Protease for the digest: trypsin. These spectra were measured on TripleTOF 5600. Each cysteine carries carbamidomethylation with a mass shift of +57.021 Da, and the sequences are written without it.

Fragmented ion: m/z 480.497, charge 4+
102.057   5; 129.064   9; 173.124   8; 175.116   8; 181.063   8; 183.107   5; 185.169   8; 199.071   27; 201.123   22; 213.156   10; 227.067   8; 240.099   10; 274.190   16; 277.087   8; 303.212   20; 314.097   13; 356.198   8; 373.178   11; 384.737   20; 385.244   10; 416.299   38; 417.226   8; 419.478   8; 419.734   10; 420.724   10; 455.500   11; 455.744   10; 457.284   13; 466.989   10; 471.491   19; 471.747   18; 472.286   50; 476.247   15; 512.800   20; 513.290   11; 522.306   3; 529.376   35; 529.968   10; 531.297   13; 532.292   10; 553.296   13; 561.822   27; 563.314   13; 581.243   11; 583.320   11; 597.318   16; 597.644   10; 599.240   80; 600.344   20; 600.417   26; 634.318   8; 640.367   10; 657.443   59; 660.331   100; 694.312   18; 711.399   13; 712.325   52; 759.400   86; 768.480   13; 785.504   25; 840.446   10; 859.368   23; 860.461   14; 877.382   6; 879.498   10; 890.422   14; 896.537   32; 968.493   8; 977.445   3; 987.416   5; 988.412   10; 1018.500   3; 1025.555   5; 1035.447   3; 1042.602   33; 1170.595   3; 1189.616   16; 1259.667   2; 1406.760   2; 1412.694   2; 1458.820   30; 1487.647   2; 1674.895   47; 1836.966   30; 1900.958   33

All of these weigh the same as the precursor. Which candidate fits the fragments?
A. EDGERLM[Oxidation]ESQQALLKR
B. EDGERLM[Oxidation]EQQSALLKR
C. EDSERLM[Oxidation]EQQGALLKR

EDSERLM[Oxidation]EQQGALLKR, labeled C. Matching b and y ions: 8 for A, 8 for B and 15 for C.

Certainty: very strong, 99%
Matched peaks:
175.116,y1
303.212,y2
416.299,y3
529.376,y4
600.417,y5
657.443,y6
785.504,y7
457.284,y8²⁺
1042.602,y9
1189.616,y10
1458.820,y12
529.968,y13³⁺
1674.895,y14
419.478,y14⁴⁺
597.318,y15³⁺
877.382,b7
768.480,y7-NH3
384.737,y7-NH3²⁺
896.537,y8-NH3
1025.555,y9-NH3
512.800,y9-H2O²⁺
513.290,y9-NH3²⁺
227.067,b2-H2O
314.097,b3-H2O
599.240,b5-H2O
712.325,b6-H2O
859.368,b7-H2O
988.412,b8-H2O
476.247,prec-NH3⁴⁺
277.087,internal-M[Oxidation]E
417.226,internal-RLM[Oxidation]